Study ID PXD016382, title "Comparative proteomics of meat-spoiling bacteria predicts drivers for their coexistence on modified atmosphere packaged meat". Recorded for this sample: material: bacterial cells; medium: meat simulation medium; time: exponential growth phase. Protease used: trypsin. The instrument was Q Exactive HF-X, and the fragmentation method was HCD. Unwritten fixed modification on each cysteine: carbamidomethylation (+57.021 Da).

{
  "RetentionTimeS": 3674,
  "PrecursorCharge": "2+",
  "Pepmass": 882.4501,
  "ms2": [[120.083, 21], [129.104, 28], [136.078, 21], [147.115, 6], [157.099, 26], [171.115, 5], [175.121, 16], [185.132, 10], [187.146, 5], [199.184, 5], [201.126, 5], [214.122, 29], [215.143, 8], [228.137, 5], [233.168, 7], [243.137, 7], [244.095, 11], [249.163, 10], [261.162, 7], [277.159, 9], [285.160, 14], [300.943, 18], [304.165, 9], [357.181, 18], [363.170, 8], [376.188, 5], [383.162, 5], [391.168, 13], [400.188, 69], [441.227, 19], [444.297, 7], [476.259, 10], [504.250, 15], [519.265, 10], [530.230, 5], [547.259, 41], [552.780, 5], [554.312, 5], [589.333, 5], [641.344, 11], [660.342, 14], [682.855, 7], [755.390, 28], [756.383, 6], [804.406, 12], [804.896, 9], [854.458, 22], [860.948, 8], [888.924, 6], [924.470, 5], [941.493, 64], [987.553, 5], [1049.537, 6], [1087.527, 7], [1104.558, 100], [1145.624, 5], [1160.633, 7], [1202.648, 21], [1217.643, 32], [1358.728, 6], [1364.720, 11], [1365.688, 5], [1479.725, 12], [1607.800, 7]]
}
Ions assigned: y(1) +R = 175.12, y(2) +E = 304.17, y(3) +H = 441.23, y(4) +L = 554.31, y(5) +S = 641.34, y(6) +N = 755.39, y(7) +V = 854.46, y(8) +S = 941.49, y(9) +Y = 1104.56, y(9)++ = 552.78, y(10) +L = 1217.64, y(11) +F = 1364.72, y(11)++ = 682.86, y(14) +GAD = 1607.80, y(14)++ = 804.41, b(1) +(carb)-I = 157.10, b(2) +G = 214.12, b(3) +A = 285.16, b(4) +D = 400.19, b(5) +F = 547.26, b(6) +L = 660.34, y(8)-NH3 = 924.47, y(9)-NH3 = 1087.53, a(1) = 129.10, a(5) = 519.27, int(SL) = 201.13, int(FL-CO) = 233.17, int(GAD) = 244.10, int(LY-CO) = 249.16, int(FL) = 261.16, int(LY) = 277.16, int(GADF) = 391.17, immonium F = 120.08, immonium Y = 136.08
Candidate sequences:
1) (carb)-IGADFLYSVNSLHER: 90%
Mods: carbamylation on the N-terminus | Monoisotopic mass: 1762.8638 Da | Precursor error: +12.4 ppm | Explained intensity: 74% | Backbone bonds with an ion: 14 of 14 | Measured neutral mass: 1762.886 Da